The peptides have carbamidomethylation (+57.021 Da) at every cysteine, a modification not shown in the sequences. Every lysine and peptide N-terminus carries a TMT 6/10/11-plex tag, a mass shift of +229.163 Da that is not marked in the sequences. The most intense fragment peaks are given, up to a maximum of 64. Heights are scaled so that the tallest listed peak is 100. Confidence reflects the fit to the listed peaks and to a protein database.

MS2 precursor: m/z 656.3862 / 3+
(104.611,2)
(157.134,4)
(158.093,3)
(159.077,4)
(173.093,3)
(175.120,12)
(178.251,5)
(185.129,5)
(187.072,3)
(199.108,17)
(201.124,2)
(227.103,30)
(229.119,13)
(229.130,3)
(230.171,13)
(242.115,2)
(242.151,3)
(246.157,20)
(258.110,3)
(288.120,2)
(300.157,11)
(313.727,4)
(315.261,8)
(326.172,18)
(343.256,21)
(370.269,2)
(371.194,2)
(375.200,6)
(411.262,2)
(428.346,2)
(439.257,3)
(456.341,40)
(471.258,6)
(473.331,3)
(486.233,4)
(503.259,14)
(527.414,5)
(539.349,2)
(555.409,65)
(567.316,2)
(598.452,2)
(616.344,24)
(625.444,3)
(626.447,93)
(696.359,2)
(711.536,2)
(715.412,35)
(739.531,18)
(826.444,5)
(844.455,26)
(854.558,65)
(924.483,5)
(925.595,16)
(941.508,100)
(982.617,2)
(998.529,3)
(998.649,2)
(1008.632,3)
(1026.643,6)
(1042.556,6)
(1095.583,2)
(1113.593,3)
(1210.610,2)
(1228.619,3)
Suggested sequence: ILVALDATPEVLQEAR
Confidence: 0.99
Modified residues: only the fixed ones
Formula: C85[13C]4H152N21[15N]O27
Calculated monoisotopic mass: 1966.1302 Da
Mass error: +3.3 ppm
Bond coverage: 15 of 15
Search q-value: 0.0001
Species: Desulfitobacterium hafniense
Measured neutral mass: 1966.137 Da
Residues whose order the peaks leave open: none
Peaks accounted for:
(104.611,2) [?]
(157.134,4) [int AL-CO]
(158.093,3) [y1-NH3]
(159.077,4) [int DA-CO]
(173.093,3) [int AT]
(175.120,12) [y1]
(178.251,5) [?]
(185.129,5) [int AL]
(187.072,3) [int DA]
(199.108,17) [int TP]
(201.124,2) [int LD-CO]
(227.103,30) [int PE]
(229.119,13) [int LD]
(229.130,3) [y2-NH3]
(230.171,13) [tag ion]
(242.115,2) [?]
(242.151,3) [int LQ]
(246.157,20) [y2]
(258.110,3) [int QE]
(288.120,2) [int DAT]
(300.157,11) [int ALD]
(313.727,4) [?]
(315.261,8) [a1]
(326.172,18) [int PEV]
(343.256,21) [b1]
(370.269,2) [?]
(371.194,2) [int LQE]
(375.200,6) [y3]
(411.262,2) [?]
(428.346,2) [a2]
(439.257,3) [int PEVL]
(456.341,40) [b2]
(471.258,6) [y8(2+)]
(473.331,3) [?]
(486.233,4) [y4-NH3]
(503.259,14) [y4]
(527.414,5) [a3]
(539.349,2) [?]
(555.409,65) [b3]
(567.316,2) [int PEVLQ]
(598.452,2) [a4]
(616.344,24) [y5]
(625.444,3) [?]
(626.447,93) [b4]
(696.359,2) [int PEVLQE]
(711.536,2) [a5]
(715.412,35) [y6]
(739.531,18) [b5]
(826.444,5) [y7-H2O]
(844.455,26) [y7]
(854.558,65) [b6]
(924.483,5) [y8-NH3]
(925.595,16) [b7]
(941.508,100) [y8]
(982.617,2) [?]
(998.529,3) [?]
(998.649,2) [a8]
(1008.632,3) [b8-H2O]
(1026.643,6) [b8]
(1042.556,6) [y9]
(1095.583,2) [y10-H2O]
(1113.593,3) [y10]
(1210.610,2) [y11-H2O]
(1228.619,3) [y11]

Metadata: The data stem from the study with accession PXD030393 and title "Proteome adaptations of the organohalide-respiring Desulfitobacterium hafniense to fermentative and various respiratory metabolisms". The sample is from Desulfitobacterium hafniense DCB-2. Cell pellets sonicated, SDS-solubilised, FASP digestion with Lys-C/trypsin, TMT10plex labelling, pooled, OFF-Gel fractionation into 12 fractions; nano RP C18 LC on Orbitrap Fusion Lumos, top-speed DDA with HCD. Recorded for this sample: strain: DCB-2; material: cells; extract: OFF-Gel peptide fraction; fraction: 01. Cleaved with trypsin. Instrument: Orbitrap Fusion Lumos; fragmentation: HCD.